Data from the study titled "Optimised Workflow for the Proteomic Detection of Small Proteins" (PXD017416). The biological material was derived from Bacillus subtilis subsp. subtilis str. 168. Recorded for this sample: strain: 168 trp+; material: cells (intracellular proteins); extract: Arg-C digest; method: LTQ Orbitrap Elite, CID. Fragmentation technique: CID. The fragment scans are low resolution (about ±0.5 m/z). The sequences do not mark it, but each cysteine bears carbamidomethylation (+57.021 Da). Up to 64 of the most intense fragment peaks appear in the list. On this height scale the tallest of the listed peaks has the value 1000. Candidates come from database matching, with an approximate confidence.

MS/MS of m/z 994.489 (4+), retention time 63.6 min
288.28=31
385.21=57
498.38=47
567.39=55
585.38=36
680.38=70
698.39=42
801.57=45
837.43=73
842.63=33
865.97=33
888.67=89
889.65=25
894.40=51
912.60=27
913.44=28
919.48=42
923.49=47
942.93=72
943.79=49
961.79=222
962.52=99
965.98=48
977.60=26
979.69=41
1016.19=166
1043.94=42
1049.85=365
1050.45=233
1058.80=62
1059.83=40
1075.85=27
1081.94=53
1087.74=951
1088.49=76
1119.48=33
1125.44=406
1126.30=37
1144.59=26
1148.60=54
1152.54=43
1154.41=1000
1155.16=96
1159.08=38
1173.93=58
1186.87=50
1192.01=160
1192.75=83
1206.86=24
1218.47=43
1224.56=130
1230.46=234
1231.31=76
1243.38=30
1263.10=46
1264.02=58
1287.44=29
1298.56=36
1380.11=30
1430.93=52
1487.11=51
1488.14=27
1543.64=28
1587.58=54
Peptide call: EGTDLSIITYGAMVHESLKAADELEKDGISAEVVDLR (99%)
Molecular formula: C171H280N44O62S | Calculated monoisotopic mass: 3973.9830 Da | Matched intensity: 42% | Bonds covered: 10 of 36 | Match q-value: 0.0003 | Protein: Pyruvate dehydrogenase E1 component subunit beta (pdhB, P21882) | Observed mass: 3973.927 Da
Explained peaks:
- 801.57: y7
- 888.67: y8 +S
- 1058.80: y10 +GI
- 1173.93: y11 +D
- 1430.93: y13 +EK
- 1263.10: y23++
- 961.79: y27+++
- 1016.19: y28+++ +Y
- 1049.85: y29+++ +T
- 1154.41: y32+++ +SII
- 498.38: b5-H2O
- 585.38: b6-H2O
- 912.60: b9-H2O
- 1050.45: b20-H2O++
- 1192.01: y33+++ or b34+++
- 889.65: y8 isotope
- 1059.83: y10 isotope